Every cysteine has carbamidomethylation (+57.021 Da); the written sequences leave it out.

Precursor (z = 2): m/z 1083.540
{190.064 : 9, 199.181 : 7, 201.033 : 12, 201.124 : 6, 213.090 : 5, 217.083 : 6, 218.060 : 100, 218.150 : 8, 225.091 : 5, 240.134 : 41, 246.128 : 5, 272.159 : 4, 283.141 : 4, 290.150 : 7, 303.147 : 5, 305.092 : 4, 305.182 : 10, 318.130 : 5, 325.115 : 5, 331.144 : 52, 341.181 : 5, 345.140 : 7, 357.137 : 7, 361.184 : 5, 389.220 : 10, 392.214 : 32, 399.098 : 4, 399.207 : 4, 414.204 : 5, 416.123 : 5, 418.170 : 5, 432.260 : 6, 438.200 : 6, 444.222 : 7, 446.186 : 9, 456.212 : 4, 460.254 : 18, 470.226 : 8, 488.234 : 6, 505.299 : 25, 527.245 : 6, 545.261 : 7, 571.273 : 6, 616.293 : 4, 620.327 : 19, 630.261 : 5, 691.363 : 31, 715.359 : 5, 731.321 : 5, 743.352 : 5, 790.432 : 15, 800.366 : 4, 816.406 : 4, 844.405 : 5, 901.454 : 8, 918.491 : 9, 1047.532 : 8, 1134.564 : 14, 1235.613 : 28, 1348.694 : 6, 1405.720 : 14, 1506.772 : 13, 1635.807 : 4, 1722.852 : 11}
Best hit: GCIISETGITSEQVADISSAK
Conf.: high
Modified residues: only the fixed ones
Molecular formula: C89H152N24O36S
Calculated mass: 2165.0522 Da
Bond coverage: 18 of 20
Protein match: NADP-specific glutamate dehydrogenase 1 (GDH1, P07262)
Residues: 251-271
Organism: Saccharomyces cerevisiae
Observed mass: 2165.065 Da
Order taken from the database: G1-C2, A20-K21
Peaks accounted for: 218.150 is y2+, 305.182 is y3+, 392.214 is y4+, 505.299 is y5+, 620.327 is y6+, 691.363 is y7+, 790.432 is y8+, 918.491 is y9+, 1047.532 is y10+, 1134.564 is y11+, 1235.613 is y12+, 1348.694 is y13+, 1405.720 is y14+, 1506.772 is y15+, 1635.807 is y16+, 1722.852 is y17+, 218.060 is b2+, 331.144 is b3+, 201.124 is y2-NH3+, 800.366 is b8-H2O+, 190.064 is a2+, 303.147 is a3+, 217.083 is int SE, 272.159 is int TGI, 318.130 is int SET, 345.140 is int SEQ, 446.186 is int TSEQ

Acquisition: Taxon: Saccharomyces cerevisiae. Conditions of this sample: strain: BY4741; material: anti-HA immunoprecipitate of cell lysate; genotype: rub1 deletion expressing HA-tagged P. falciparum NEDD8; treatment: anti-HA immunoprecipitation; medium: YPD; extract: in-gel tryptic digest. Digestion protease: trypsin. For these measurements the instrument was Q Exactive HF and fragmentation was done by HCD.